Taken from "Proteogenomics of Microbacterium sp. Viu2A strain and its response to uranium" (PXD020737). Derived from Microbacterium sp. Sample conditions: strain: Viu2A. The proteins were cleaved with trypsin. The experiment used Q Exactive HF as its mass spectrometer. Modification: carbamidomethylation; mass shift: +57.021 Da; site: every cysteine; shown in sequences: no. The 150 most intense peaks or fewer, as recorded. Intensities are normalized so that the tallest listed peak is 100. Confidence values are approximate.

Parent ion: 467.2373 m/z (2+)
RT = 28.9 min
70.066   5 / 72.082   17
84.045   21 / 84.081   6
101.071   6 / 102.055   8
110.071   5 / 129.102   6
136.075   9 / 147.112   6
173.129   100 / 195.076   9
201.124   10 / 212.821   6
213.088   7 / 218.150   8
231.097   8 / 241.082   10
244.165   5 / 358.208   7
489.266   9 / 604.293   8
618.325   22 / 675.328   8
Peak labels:
mz,ion
147.11,y1 +K
244.17,y2 +P
358.21,y3 +N
618.33,y5 +PY
201.12,b2 +TV
129.10,y1-H2O
173.13,a2
213.09,int DP
70.07,immonium P
72.08,immonium V
84.08,immonium K-NH3
136.08,immonium Y
Top hit: TVDPYNPK
Confidence in the match: 99%
Molecular formula: C42H64N10O14 | Precursor mass error: -0.3 ppm | Backbone bonds with an ion: 5 of 7 | Measured neutral mass: 932.460 Da | Order not fixed by the main ion series: T1-V2, P4-Y5